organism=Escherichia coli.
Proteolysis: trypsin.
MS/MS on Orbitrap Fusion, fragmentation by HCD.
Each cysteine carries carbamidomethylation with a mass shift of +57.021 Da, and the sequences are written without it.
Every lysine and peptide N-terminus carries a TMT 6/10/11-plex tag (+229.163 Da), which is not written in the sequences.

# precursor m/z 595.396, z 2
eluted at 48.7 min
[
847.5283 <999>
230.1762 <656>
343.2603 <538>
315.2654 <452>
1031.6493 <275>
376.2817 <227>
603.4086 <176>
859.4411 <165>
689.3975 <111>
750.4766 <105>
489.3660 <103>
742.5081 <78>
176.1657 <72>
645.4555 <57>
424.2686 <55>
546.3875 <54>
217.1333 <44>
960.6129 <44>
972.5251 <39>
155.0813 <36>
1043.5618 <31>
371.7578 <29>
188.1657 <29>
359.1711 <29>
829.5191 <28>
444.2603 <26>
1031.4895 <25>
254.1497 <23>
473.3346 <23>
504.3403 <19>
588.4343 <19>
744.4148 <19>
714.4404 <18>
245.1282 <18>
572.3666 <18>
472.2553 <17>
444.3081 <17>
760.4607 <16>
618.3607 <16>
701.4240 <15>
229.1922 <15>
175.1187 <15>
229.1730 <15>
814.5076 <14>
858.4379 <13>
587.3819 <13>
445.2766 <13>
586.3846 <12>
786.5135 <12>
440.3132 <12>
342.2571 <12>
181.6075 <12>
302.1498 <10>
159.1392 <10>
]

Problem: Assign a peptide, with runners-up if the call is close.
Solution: IPFGGIK
Estimated probability: 99%
Close rivals: -

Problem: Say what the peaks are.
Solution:
376.2817 y1
489.3660 y2
546.3875 y3
603.4086 y4
750.4766 y5
847.5283 y6
424.2686 y6 2+
343.2603 b1
440.3132 b2
587.3819 b3
701.4240 b5
814.5076 b6
315.2654 a1
786.5135 a6
586.3846 precursor-H2O 2+

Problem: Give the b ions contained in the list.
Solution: b1, b2, b3, b5 and b6.

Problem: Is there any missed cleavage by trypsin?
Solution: It has none.

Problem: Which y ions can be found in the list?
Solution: y1, y2, y3, y4, y5 and y6.

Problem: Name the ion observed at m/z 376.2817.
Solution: At m/z 376.2817: y1, corresponding to the last residue (K), charge 1+.